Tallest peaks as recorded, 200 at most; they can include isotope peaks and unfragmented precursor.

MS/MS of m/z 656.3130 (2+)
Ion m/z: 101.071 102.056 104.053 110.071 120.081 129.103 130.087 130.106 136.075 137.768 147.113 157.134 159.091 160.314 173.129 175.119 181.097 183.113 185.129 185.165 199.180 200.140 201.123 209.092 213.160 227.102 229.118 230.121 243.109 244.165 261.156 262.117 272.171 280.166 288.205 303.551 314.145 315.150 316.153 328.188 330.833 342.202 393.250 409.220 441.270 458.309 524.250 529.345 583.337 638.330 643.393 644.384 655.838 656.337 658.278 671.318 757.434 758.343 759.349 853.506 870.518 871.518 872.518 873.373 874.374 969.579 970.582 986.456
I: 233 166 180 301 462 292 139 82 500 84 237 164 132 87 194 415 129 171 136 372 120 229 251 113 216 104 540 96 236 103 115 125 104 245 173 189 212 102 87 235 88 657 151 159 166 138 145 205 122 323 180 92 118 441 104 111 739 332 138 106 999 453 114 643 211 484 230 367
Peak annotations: [(102.056, "a1"), (120.081, "F immonium"), (175.119, "y1"), (209.092, "b2-H2O"), (227.102, "b2"), (328.188, "internal VLD"), (409.220, "y3"), (524.250, "y4"), (671.318, "y5"), (758.343, "y6"), (759.349, "y6 13C"), (873.373, "y7"), (874.374, "y7 13C"), (986.456, "y8")]
Sequence: EPVLDSFDFSR (prob. 99%)
Elemental formula: C59H86N14O20; Calculated monoisotopic mass: 1310.6143 Da; Error: -2.2 ppm; Share of listed intensity explained: 22%; Protein match: Selenocysteine-specific elongation factor (EEFSEC, A0AAA9TPD5); Neutral mass: 1310.611 Da; Order not shown by the fragments: E1-P2, F9-S10
Probable second peptide in the scan: IDIVINNAGILR (2+, m/z 655.89): b2 229.118, y2 288.205, b3 342.202, b4 441.270, y4 458.309, y5 529.345, y6 643.393, y7 757.434, y8 870.518, y9 969.579

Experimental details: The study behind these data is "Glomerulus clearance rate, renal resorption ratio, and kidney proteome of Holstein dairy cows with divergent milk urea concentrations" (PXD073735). This one is from Bos taurus. Recorded for this sample: strain: German Holstein; material: kidney cortex and medulla; medium: total mixed ration, 15% crude protein. The proteins underwent trypsin digestion. The mass spectrometer was Q Exactive HF.